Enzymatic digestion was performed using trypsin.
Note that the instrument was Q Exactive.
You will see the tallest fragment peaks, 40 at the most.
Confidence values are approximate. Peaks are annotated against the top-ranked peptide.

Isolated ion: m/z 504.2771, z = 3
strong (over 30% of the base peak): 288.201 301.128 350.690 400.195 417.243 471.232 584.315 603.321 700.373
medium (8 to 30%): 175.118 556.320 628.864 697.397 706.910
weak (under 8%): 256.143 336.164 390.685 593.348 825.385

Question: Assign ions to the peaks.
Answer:
* 175.118 = y1 +R
* 288.201 = y2 +L
* 417.243 = y3 +E
* 603.321 = y4 +W
* 700.373 = y5 +P
* 350.690 = y5++
* 301.128 = b2 +YH
* 400.195 = b3 +V
* 471.232 = b4 +A
* 584.315 = b5 +I
* 697.397 = b6 +L
* 556.320 = a5

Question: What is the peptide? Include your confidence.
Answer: YHVAILNPWELR
Match confidence: near certain
Next best: nothing close

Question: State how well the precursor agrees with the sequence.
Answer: Computed m/z 504.2770, giving +0.2 ppm error.

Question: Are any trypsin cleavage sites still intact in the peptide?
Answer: Zero.